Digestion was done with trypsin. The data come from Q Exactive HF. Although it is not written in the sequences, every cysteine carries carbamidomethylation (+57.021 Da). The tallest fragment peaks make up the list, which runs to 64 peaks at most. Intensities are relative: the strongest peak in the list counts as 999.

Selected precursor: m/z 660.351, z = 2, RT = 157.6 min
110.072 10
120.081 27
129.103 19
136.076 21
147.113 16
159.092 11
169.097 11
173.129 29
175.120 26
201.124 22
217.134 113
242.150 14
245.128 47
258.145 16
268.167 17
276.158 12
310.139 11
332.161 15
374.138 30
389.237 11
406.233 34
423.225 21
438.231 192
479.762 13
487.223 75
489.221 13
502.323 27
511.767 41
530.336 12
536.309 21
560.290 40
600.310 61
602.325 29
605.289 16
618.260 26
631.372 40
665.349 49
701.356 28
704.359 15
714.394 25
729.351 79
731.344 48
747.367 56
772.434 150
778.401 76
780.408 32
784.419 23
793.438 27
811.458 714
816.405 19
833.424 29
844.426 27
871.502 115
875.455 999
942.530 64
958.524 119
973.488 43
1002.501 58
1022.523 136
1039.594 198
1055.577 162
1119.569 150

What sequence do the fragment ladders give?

The uncharged mass of the precursor at m/z 660.351 (2+) is 1318.687 Da.

From a start of water plus a proton (19.018), the y ions read from the C-terminal end:
y1 147.113: +128.095 = K
y2 276.158: +129.045 = E
y3 389.237: +113.079 = L/I
y4 502.323: +113.086 = L/I
y5 631.372: +129.049 = E
y6 778.401: +147.029 = M(+15.99)
y7 875.455: +97.054 = P
y8 1022.523: +147.068 = F
y9 1119.569: +97.046 = P
Whole peptide (MH+) minus the last y ion: 200.13 = a gap that could be L/I + S, or T + V

These steps get as far as [gap 200.13]PFPM(+15.99)ELLEK, leaving the gaps open. L stands for leucine or isoleucine, which have the same mass.

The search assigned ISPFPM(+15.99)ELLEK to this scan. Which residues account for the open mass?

200.13 Da is IS, whose residues add up to 200.116.
The peptide's calculated mass is 1318.684 Da.

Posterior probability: 0.99
Peak assignments:
147.113	y1
276.158	y2
389.237	y3
502.323	y4
631.372	y5
778.401	y6
875.455	y7
438.231	y7^2
1022.523	y8
511.767	y8^2
1119.569	y9
560.290	y9^2
201.124	b2
129.103	y1-H2O
258.145	y2-H2O
811.458	y7-CH4SO
406.233	y7-CH4SO^2
958.524	y8-CH4SO
1055.577	y9-CH4SO
173.129	a2
217.134	internal-PF-CO
245.128	internal-PF
332.161	internal-SPF
374.138	internal-PM(+15.99)E
487.223	internal-PM(+15.99)EL
489.221	internal-PFPM(+15.99)
600.310	internal-PM(+15.99)ELL
618.260	internal-PFPM(+15.99)E
729.351	internal-PM(+15.99)ELLE
731.344	internal-PFPM(+15.99)EL
120.081	immonium F